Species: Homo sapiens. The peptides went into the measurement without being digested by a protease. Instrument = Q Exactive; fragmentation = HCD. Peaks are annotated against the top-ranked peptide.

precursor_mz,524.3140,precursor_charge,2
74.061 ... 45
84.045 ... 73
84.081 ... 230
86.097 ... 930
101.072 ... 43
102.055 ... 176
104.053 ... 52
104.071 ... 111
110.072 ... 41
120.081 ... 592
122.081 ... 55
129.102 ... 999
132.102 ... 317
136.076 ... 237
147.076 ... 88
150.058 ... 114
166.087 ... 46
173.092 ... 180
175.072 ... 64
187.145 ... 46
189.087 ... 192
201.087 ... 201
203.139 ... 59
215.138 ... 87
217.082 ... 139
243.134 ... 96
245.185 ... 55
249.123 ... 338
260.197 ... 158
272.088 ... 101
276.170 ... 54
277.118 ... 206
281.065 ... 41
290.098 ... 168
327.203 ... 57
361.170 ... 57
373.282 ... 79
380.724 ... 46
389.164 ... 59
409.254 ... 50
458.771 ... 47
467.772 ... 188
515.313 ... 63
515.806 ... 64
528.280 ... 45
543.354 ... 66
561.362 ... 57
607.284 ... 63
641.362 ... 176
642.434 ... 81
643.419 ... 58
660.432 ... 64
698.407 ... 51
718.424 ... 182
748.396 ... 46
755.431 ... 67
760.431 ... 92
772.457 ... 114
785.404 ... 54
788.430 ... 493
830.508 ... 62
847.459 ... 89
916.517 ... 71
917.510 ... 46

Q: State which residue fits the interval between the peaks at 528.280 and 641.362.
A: The observed gap, 113.082, agrees with the residue mass of leucine or isoleucine (L/I), 113.084.

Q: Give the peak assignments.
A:
132.102 y1
260.197 y2
467.772 y7²⁺
243.134 b2
528.280 b4
641.362 b5
788.430 b6
916.517 b7
458.771 b7²⁺
917.510 y7-NH3
215.138 a2
760.431 a6
515.313 parent-H2O²⁺
515.806 parent-NH3²⁺
84.045 immonium E-H2O
84.081 immonium K-NH3
86.097 immonium L/I
102.055 immonium E
120.081 immonium F

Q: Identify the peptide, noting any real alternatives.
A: LERELFKL, secure

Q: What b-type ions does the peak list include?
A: b2, b4, b5, b6 and b7.

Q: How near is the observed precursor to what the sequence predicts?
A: Theory gives m/z 524.3135; the error is then +1.0 ppm.